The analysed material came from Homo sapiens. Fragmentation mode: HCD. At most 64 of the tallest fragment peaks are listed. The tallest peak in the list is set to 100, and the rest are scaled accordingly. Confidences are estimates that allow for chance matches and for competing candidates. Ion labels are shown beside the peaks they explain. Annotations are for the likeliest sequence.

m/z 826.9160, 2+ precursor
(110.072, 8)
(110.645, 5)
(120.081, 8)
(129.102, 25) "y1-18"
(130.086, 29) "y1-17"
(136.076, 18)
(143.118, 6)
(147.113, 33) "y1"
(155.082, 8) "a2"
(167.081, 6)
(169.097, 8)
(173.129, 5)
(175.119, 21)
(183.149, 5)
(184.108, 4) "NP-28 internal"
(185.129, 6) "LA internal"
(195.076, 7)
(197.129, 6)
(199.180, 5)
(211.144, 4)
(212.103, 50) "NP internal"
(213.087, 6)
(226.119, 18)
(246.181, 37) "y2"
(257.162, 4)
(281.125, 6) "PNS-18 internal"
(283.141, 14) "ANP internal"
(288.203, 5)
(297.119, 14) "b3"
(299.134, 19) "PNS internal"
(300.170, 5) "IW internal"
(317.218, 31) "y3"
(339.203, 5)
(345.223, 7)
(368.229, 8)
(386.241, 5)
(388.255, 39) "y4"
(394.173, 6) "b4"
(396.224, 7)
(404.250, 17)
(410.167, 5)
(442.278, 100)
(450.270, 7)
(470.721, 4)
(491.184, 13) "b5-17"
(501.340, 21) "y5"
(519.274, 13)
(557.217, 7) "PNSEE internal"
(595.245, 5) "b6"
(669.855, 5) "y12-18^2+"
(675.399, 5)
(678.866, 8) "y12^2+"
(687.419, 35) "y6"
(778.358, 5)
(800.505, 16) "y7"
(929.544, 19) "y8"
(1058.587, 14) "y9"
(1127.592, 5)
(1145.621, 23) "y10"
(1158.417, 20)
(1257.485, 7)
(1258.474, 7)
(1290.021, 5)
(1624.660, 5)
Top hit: [-17.0265]-QANPNSEEIWLAAVK, 99%
Monoisotopic mass: 1651.8206 Da
Precursor mass error: -1.9 ppm
Share of listed intensity explained: 56%
Protein: Pre-mRNA-processing factor 6 (PRPF6, O94906)
Residues: 636-650
Measured neutral mass: 1651.817 Da